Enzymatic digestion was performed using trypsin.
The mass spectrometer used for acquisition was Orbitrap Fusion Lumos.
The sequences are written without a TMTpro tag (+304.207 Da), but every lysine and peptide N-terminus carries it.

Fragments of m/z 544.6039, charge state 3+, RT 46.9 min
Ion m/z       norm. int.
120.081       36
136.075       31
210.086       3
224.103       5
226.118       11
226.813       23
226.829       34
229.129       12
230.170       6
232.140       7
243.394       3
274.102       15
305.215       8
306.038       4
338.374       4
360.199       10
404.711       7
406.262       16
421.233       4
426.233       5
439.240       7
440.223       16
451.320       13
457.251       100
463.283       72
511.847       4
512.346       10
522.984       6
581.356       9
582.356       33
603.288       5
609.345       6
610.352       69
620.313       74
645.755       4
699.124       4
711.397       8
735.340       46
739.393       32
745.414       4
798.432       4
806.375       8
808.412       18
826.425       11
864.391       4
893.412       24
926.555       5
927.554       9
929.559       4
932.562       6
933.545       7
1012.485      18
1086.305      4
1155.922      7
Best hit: TGFESADYPQGR - almost certain, 99%
Chemical formula: C65[13C]7H107N17[15N]2O24; Calculated monoisotopic mass: 1630.7912 Da; Precursor mass error: -0.8 ppm; Matched intensity: 77%; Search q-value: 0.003; Order taken from the database: G11-R12
Assignments: 232.140: y2; 360.199: y3; 457.251: y4; 229.129: y4++; 620.313: y5; 735.340: y6; 806.375: y7; 893.412: y8; 406.262: b1; 463.283: b2; 610.352: b3; 739.393: b4; 826.425: b5; 1012.485: b7; 439.240: y4-H2O; 440.223: y4-NH3; 603.288: y5-NH3; 808.412: b5-H2O; 582.356: a3; 711.397: a4; 798.432: a5; 226.118: int PQ; 274.102: int SAD; 120.081: immonium F; 136.075: immonium Y; 305.215: whole tag